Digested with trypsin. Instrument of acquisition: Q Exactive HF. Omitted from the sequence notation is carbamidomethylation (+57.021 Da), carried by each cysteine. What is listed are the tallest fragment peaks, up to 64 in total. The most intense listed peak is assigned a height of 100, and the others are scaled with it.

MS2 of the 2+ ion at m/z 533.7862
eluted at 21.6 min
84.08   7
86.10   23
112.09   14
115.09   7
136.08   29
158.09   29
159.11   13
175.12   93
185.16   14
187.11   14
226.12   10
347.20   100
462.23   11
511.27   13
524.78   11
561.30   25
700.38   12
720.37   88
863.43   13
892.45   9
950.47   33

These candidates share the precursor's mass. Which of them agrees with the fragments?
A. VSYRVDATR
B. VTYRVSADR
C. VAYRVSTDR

A
Matched b and y ion counts: 7 for A, 2 for B and 2 for C.

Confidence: secure, 99%
Assigned peaks:
mz,ion
175.12,y1
347.20,y3
462.23,y4
561.30,y5
187.11,b2
720.37,b6
892.45,b8
158.09,y1-NH3
700.38,y6-NH3
863.43,y7-NH3
950.47,y8-NH3
159.11,a2
524.78,p-H2O++
112.09,R-NH3 immonium
136.08,Y immonium